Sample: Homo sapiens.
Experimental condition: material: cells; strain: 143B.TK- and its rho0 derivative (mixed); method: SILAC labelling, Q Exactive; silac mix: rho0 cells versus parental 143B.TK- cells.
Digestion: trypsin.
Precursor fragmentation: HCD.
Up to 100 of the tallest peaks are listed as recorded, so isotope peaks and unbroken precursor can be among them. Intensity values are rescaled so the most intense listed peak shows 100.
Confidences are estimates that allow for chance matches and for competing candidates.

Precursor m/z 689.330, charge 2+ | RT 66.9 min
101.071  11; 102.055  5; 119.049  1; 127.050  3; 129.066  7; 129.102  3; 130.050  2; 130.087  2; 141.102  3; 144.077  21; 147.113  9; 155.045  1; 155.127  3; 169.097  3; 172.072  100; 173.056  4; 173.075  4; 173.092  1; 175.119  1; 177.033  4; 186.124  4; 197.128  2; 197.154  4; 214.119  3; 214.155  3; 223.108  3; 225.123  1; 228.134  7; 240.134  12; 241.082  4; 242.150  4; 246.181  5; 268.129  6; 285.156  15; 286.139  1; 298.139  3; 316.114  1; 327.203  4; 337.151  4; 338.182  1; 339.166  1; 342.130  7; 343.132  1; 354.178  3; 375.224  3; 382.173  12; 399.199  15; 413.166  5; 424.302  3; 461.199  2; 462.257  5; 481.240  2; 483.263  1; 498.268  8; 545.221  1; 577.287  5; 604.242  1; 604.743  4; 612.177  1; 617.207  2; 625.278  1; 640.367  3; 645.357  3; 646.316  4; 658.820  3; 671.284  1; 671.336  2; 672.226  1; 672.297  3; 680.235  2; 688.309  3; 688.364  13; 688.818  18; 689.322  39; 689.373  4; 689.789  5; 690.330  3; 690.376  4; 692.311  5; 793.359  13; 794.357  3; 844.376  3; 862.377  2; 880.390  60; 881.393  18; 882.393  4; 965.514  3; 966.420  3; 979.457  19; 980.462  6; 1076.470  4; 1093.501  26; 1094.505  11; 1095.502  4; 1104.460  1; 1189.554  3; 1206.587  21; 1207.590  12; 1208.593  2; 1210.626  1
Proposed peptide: [Carbamyl]-QINVSTDDSEVK
Reliability: 0.99
Calculated mass: 1376.6420 Da; Cleavages seen: 11 of 11; Taxon: Homo sapiens; Order taken from the database: none
Fragment annotation: 172.072 -> b1, 880.390 -> y8, 1093.501 -> y10, 144.077 -> a1, 1206.587 -> y11, 979.457 -> y9, 881.393 -> y8 iso1, 285.156 -> b2, 399.199 -> b3, 793.359 -> y7, 382.173 -> b3-NH3, 1207.590 -> y11 iso1, 1094.505 -> y10 iso1, 101.071 -> immonium Q, 147.113 -> y1, 498.268 -> b4, 228.134 -> IN internal, 268.129 -> b2-NH3, 980.462 -> y9 iso1, 246.181 -> y2, 462.257 -> y4, 692.311 -> y6, 102.055 -> immonium E, 577.287 -> y5, 186.124 -> NV-CO internal, 173.075 -> b1 iso1, 1076.470 -> y10-NH3, 882.393 -> y8 iso2, 327.203 -> INV internal, 1095.502 -> y10 iso2, 794.357 -> y7 iso1, 214.119 -> NV internal, 129.102 -> y1-H2O, 375.224 -> y3, 1189.554 -> y11-NH3, 1208.593 -> y11 iso2, 130.087 -> y1-NH3, 481.240 -> b4-NH3, 862.377 -> y8-H2O